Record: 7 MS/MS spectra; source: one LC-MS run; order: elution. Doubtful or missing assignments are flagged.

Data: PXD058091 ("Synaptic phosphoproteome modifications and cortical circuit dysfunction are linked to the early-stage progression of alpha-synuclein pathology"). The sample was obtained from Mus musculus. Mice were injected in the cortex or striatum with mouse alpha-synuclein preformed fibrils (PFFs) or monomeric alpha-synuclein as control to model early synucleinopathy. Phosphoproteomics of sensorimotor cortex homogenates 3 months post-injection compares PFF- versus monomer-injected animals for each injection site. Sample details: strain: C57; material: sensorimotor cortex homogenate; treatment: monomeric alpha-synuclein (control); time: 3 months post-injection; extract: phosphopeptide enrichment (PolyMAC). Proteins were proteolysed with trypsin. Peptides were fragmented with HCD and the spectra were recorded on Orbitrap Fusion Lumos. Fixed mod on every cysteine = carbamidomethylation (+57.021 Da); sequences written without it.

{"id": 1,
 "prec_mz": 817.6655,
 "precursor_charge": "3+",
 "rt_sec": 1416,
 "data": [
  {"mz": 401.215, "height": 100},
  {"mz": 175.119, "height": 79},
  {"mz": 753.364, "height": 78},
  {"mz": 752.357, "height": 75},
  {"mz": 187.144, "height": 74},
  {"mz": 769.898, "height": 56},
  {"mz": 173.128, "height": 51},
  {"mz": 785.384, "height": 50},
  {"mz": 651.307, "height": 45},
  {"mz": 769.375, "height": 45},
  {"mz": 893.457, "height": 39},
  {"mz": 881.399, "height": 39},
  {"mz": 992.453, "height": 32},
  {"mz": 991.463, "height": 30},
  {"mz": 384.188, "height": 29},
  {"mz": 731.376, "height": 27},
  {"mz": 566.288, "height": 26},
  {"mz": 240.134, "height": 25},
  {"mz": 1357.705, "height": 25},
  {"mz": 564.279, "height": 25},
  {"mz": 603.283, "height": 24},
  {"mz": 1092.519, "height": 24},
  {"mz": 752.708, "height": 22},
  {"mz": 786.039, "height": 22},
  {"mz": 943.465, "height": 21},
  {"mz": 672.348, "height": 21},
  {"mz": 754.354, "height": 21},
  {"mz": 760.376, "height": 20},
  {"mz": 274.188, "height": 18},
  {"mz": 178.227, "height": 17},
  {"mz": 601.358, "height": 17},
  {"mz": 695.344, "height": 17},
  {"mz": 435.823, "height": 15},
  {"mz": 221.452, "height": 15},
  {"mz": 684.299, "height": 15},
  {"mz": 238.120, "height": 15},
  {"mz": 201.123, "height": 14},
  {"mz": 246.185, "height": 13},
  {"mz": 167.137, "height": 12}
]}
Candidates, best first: {"TLQKEADEEDS(ph)DEETSYPER": "55%", "T(ph)LQKEADEEDSDEETSYPER": "35%"}
Assignments (first sequence): 175.119 y1, 187.144 a2, 384.188 y3-NH3, 401.215 y3, 564.279 y4, 651.307 y5, 752.357 y6, 769.375 b7-NH3, 881.399 y7

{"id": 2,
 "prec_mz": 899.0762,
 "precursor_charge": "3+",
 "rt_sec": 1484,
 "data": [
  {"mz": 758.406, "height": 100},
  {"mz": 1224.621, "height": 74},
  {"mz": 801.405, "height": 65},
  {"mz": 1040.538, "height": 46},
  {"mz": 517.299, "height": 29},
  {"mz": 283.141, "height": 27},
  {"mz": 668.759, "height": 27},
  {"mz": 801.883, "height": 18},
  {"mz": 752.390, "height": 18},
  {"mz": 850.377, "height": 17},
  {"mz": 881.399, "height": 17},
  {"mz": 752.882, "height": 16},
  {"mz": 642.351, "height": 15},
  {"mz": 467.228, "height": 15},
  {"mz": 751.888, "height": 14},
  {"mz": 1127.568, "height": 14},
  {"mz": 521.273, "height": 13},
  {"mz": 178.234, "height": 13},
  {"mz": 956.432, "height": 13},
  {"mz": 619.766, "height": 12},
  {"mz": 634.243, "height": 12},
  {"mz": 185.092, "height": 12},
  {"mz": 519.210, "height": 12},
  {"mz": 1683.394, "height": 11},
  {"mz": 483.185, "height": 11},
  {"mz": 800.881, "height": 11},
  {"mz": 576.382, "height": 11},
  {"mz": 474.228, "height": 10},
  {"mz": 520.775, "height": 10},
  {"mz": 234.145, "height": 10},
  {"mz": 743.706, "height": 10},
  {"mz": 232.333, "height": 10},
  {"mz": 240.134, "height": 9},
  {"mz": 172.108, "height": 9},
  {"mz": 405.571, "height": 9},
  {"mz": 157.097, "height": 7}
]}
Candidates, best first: {"GAHAHSGPTSAGSSS(ph)VPSPGQPGSPSVSK": "20%", "GAHAHS(ph)GPTSAGSSSVPSPGQPGSPSVSK": "20%", "GAHAHSGPTSAGSS(ph)SVPSPGQPGSPSVSK": "15%", "GAHAHSGPTS(ph)AGSSSVPSPGQPGSPSVSK": "15%", "anything else": "30%"}
Assignments (first sequence): 157.097 internal PS-CO, 185.092 internal PS, 234.145 y2, 283.141 internal PGQ, 467.228 internal PSPGQ, 517.299 y5, 520.775 y11^2, 521.273 y11^2 13C, 758.406 y8, 956.432 b11-H2O, 1040.538 y11, 1127.568 y12, 1224.621 y13

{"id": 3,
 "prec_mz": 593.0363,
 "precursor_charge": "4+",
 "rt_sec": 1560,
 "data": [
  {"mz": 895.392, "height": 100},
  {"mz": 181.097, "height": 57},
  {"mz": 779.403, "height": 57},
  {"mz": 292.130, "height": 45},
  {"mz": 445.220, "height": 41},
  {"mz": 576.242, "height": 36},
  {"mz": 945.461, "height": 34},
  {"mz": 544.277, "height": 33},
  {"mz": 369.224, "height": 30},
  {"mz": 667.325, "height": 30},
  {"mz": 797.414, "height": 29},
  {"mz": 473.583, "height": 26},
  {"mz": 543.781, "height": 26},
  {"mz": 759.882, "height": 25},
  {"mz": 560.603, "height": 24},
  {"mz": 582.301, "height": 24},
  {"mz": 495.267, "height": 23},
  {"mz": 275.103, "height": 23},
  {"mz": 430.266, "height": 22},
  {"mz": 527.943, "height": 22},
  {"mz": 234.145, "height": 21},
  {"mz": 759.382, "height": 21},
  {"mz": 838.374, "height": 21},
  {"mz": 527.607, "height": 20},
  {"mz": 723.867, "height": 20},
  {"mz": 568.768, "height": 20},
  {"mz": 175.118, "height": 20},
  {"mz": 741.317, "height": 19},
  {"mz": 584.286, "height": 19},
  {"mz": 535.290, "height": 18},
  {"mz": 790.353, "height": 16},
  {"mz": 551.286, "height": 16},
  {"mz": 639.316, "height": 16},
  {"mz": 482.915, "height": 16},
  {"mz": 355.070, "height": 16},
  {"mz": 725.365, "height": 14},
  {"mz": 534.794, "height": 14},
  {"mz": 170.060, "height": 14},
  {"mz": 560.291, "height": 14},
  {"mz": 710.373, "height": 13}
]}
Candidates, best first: {"YRPLHNAASHEGLAATSGS(ph)PPR": "85%", "anything else": "15%"}
Assignments: 175.118 y1, 369.224 y3, 445.220 b12^3, 482.915 b13^3, 495.267 y5-H3PO4, 582.301 y6-H3PO4, 667.325 b12^2, 723.867 b13^2, 759.382 b14^2, 759.882 b14^2 13C

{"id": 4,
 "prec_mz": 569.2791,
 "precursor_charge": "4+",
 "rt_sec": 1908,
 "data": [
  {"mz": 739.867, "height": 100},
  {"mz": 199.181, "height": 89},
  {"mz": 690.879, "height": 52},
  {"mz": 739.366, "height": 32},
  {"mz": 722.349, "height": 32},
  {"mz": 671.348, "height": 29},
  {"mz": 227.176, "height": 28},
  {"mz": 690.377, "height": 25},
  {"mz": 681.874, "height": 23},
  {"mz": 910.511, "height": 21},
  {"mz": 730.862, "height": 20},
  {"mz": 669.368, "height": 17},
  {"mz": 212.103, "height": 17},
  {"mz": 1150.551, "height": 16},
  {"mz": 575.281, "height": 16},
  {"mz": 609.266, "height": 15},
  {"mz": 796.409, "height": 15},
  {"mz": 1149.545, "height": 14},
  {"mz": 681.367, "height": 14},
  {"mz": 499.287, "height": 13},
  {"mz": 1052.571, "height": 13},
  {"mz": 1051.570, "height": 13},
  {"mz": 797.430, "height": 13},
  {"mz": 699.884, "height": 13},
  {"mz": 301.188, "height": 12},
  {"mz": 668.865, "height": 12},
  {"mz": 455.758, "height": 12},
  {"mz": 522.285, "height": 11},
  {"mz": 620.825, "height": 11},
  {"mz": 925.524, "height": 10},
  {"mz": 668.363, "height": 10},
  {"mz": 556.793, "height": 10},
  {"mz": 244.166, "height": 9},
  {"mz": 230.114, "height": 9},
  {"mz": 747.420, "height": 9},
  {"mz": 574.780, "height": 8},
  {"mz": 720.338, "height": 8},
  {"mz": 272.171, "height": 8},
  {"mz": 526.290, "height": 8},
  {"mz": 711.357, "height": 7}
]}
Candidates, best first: {"VDHGAEIITQS(ph)PSRSSVASPR": "85%", "anything else": "15%"}
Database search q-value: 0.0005
Assignments: 272.171 y2, 522.285 y10^2, 556.793 y11-H3PO4^2, 609.266 b6, 620.825 y12-H3PO4^2, 671.348 y13-H3PO4^2, 720.338 y13^2, 722.349 b7

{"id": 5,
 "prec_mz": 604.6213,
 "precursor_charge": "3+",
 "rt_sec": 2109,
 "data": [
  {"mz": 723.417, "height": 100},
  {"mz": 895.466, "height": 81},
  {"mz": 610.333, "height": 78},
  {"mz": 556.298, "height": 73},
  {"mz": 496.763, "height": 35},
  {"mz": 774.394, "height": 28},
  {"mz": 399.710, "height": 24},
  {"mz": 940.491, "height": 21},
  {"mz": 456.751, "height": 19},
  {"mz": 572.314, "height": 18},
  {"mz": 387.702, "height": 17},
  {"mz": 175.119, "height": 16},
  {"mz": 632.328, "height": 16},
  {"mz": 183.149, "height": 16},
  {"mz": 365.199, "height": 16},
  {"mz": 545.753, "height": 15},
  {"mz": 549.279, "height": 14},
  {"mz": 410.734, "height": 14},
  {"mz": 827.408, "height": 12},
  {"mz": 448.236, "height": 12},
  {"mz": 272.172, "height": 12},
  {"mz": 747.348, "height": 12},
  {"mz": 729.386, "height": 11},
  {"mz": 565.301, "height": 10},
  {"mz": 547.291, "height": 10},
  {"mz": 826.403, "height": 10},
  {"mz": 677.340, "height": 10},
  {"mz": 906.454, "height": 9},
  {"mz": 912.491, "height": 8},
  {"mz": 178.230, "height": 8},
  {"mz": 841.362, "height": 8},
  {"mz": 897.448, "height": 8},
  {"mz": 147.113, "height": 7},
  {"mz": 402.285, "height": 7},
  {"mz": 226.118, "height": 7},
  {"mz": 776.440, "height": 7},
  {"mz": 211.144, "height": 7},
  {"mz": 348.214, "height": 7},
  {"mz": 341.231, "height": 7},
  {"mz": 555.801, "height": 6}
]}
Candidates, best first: {"LRGQSTDS(ph)LPQTICR": "40%", "LRGQS(ph)TDSLPQTICR": "25%", "LRGQST(ph)DSLPQTICR": "20%"}
Assignments (first sequence): 175.119 y1, 387.702 y6^2, 448.236 y3, 549.279 y4, 677.340 y5, 774.394 y6, 827.408 b8-H3PO4, 841.362 y14-NH3^2, 940.491 b9-H3PO4

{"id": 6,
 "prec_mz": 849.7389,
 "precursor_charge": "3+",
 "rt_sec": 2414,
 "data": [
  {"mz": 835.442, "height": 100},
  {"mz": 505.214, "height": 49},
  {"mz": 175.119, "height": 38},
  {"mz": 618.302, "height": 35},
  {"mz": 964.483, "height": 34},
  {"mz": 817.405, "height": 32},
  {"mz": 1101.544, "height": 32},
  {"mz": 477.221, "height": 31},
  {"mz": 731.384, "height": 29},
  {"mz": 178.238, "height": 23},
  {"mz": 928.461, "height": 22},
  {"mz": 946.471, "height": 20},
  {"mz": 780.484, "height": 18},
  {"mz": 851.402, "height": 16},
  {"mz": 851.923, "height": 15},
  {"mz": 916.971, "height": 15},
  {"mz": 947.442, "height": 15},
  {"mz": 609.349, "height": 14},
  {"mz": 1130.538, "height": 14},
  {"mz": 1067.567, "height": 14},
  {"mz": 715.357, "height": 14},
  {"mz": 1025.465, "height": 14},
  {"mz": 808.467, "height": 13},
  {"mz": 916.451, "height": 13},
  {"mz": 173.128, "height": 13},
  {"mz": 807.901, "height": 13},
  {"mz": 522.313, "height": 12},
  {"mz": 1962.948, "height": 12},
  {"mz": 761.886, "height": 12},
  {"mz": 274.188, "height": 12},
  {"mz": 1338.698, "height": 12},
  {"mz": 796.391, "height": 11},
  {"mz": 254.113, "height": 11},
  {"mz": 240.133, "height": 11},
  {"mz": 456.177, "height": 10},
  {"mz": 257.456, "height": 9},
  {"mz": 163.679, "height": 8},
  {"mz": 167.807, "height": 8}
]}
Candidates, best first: {"(pyro)-QQQHLLQSPVS(ph)HHEPESPHLR": "65%", "(pyro)-QQQHLLQS(ph)PVSHHEPESPHLR": "35%"}
Assignments (first sequence): 175.119 y1, 477.221 a4, 505.214 b4, 522.313 y4, 609.349 y5, 618.302 b5, 731.384 b6, 807.901 b14-H3PO4^2, 835.442 y7, 916.451 y16-H3PO4^2, 928.461 b8-H2O, 946.471 b8, 964.483 y8, 1101.544 y9

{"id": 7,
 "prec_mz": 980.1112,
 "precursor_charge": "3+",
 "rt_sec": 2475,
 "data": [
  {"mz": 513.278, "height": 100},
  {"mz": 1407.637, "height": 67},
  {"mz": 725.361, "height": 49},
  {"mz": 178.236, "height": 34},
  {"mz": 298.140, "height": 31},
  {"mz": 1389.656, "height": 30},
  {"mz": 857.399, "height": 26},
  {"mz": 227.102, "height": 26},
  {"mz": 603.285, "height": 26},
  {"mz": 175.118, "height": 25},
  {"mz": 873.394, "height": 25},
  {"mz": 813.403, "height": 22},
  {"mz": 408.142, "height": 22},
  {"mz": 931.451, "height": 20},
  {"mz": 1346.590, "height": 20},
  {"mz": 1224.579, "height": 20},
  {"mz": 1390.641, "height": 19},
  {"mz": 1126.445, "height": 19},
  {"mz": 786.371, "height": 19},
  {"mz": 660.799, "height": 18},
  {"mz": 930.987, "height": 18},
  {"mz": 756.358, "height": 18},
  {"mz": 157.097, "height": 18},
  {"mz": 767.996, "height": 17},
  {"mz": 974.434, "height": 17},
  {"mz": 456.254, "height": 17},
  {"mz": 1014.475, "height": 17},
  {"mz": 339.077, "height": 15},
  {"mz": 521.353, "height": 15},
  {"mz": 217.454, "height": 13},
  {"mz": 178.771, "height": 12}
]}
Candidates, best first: {"TPSKDQEAPS(ph)PEALPSPGQESPDGPSPR": "80%", "TPSKDQEAPSPEALPSPGQES(ph)PDGPSPR": "5%"}
Assignments (first sequence): 175.118 y1, 227.102 internal PE, 298.140 internal EAP, 456.254 y4, 513.278 y5, 603.285 y12-H2O^2, 660.799 b13-H3PO4^2, 725.361 y7, 786.371 b7, 857.399 b8, 974.434 p-NH3^3, 1389.656 y14-H2O, 1390.641 y14-NH3, 1407.637 y14